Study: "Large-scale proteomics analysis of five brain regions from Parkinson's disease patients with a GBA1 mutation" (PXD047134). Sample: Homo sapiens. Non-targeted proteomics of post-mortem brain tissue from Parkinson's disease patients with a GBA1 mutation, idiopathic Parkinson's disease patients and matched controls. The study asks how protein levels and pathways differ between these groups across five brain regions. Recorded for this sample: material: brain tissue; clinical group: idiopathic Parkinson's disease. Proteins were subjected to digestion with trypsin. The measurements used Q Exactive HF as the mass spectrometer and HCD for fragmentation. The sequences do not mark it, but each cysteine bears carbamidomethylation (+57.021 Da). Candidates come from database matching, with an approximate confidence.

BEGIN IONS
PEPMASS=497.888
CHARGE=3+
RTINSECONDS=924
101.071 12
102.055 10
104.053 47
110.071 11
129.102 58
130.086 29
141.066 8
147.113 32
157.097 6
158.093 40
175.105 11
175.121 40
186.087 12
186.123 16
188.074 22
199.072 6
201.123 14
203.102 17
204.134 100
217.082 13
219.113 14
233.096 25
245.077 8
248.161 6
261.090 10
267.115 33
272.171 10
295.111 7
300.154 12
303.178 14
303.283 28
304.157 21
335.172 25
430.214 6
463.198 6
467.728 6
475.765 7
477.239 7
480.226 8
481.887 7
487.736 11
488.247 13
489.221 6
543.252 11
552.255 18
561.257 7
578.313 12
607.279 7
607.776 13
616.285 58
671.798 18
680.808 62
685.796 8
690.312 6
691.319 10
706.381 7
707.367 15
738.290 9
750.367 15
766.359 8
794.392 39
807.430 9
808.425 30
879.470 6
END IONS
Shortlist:
1) MEQERQEQEER: near certain, 99%
Modifications: none; Chemical formula: C57H94N20O25S; Matched intensity: 36%; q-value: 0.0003; Protein's organism: Homo sapiens; Precursor neutral mass: 1490.642 Da
Ions assigned: 101.07 immonium Q | 102.06 immonium E | 104.05 immonium M | 158.09 y1-NH3 | 175.12 y1 | 233.10 a2 | 261.09 b2 | 304.16 y2 | 487.74 y7++ | 543.25 y4-H2O | 552.26 y8++ | 561.26 y4 | 607.28 y9-H2O++ | 607.78 y9-NH3++ | 616.29 y9++ | 671.80 y10-H2O++ | 680.81 y10++ | 690.31 y5